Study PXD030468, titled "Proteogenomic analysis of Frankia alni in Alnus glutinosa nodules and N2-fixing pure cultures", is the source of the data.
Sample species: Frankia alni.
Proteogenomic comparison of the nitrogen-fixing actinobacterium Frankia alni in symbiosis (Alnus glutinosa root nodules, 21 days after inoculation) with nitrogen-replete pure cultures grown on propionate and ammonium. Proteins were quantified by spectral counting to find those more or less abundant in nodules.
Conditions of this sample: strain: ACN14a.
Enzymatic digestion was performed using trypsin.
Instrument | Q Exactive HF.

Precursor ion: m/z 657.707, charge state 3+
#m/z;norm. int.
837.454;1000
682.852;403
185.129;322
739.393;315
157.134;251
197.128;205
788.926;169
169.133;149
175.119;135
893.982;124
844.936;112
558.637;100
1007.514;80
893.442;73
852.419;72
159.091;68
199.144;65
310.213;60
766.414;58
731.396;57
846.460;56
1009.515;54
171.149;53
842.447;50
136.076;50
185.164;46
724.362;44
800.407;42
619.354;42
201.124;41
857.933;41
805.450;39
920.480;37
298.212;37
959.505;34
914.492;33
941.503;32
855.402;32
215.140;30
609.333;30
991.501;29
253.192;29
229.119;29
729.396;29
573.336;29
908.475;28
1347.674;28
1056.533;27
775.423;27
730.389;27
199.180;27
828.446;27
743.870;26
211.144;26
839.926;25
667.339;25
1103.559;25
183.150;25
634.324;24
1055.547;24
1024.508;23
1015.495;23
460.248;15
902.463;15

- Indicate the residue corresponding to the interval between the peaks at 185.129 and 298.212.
  The gap equals 113.083 and corresponds to leucine or isoleucine (L/I), which has a residue mass of 113.084.

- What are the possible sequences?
  - ALLPVLPSREEFPYAIR - 0.99

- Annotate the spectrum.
  175.119  y1 +R
619.354  y5
1024.508  y8 +EEF
634.324  y10²⁺ +SR
682.852  y11²⁺ +P
739.393  y12²⁺ +L
788.926  y13²⁺ +V
837.454  y14²⁺ +P
558.637  y14³⁺
185.129  b2 +AL
298.212  b3 +L
1347.674  y11-NH3
730.389  y12-H2O²⁺
828.446  y14-H2O²⁺
157.134  a2
169.133  PV-CO internal
183.150  LP-CO internal
197.128  PV internal
211.144  LP internal
310.213  LPV internal
136.076  imm. Y
Likely interfering peptide: HSLLGASGEISDFQEILR [z=3] - y6 805.450, b9 852.419, y7 920.480, y8 1007.514